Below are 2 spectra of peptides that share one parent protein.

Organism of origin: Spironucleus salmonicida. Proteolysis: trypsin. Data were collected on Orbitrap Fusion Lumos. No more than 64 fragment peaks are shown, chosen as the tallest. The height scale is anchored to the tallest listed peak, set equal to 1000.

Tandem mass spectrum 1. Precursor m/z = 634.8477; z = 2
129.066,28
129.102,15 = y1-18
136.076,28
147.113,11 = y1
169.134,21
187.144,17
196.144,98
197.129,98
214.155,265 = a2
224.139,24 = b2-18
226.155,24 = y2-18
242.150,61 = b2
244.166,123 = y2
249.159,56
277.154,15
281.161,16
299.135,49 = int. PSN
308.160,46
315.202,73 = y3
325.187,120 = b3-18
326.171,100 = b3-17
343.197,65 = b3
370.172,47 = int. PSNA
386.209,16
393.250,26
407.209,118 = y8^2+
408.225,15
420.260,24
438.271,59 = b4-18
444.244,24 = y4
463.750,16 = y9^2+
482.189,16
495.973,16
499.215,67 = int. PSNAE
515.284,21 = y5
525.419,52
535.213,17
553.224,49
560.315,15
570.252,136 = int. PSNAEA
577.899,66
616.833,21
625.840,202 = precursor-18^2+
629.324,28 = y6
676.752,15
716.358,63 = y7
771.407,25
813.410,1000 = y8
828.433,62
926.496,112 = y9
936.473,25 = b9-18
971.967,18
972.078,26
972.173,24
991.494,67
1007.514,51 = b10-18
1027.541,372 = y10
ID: QITLPSNAEAPK 99%

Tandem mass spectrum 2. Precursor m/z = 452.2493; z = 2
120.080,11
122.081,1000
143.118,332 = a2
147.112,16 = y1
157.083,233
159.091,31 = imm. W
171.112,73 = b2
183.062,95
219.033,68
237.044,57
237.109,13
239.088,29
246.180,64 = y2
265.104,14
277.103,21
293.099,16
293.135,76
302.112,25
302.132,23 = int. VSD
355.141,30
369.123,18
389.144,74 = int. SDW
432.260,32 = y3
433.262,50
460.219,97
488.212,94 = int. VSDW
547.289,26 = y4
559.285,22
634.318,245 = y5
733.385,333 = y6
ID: GIVSDWVK 99%

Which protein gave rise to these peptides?
Chromosome segregation protein SMC (SS50377_10479, V6LYE3).

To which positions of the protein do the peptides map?
GIVSDWVK (435-442), QITLPSNAEAPK (836-847).

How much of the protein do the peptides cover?
Covered: 20 of 1090 residues = 2%.